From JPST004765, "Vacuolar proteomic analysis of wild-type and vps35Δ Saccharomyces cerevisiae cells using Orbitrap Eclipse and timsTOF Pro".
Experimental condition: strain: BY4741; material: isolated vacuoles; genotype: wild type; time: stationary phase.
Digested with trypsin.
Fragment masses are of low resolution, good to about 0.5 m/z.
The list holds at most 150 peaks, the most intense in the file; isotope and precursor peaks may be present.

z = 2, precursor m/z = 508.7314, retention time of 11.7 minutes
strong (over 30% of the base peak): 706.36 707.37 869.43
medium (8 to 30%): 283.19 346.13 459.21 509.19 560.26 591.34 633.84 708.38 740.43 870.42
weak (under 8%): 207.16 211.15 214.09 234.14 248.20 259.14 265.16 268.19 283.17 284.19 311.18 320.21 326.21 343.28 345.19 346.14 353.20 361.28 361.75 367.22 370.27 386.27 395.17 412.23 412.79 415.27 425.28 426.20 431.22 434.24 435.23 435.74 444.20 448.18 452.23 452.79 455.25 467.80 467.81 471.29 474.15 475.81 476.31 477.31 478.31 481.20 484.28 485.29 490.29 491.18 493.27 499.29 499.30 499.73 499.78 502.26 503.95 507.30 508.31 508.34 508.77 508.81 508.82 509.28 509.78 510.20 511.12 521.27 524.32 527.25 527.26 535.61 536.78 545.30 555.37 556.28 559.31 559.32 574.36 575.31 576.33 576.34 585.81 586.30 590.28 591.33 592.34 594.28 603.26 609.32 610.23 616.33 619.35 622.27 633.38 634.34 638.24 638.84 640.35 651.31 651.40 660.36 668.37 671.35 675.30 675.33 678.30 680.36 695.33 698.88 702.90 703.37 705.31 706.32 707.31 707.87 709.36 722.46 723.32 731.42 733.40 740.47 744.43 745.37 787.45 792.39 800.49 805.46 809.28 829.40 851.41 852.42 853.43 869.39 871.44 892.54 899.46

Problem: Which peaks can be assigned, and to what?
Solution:
- 248.20: y2
- 361.28: y3
- 476.31: y4
- 591.34: y5
- 706.36: y6
- 869.43: y7
- 311.18: b2
- 426.20: b3
- 870.42: b7
- 459.21: y4-NH3
- 851.41: y7-H2O
- 638.24: b5-H2O
- 283.19: a2
- 592.34: y5 isotope
- 707.31: y6 isotope
- 871.44: b7 isotope

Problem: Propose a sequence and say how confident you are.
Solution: FYDDDITK (prob. 0.99)

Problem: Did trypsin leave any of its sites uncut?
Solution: None were missed.

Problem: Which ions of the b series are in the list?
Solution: b2, b3 and b7.